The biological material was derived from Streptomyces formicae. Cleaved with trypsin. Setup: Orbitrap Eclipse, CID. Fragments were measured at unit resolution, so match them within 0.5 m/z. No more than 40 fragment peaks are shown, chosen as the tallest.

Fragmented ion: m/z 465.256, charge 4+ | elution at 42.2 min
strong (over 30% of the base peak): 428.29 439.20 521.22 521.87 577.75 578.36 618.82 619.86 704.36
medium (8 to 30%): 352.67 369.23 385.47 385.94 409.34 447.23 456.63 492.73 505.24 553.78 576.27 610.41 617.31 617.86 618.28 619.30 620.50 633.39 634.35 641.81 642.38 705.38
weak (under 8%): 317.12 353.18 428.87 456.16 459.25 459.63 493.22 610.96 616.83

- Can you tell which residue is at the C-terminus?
  The residue is arginine (R).

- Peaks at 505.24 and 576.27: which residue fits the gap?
  For a gap of 71.03, the match is alanine (A), with residue mass 71.04.

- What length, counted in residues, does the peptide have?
  Number of residues: 15.

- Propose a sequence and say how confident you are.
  {"[TMTpro]-EAAGALGYRPNHAAR": 0.99}

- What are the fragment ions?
  317.12 is y3, 409.34 is y11(3+) or b6(2+), 428.29 is y12(3+), 428.87 is b7-H2O(2+), 492.73 is y8(2+), 505.24 is b2, 521.22 is y9(2+), 576.27 is b3, 577.75 is y10(2+), 633.39 is b4, 634.35 is b4 M+1, 641.81 is y12(2+), 704.36 is b5, 705.38 is b5 M+1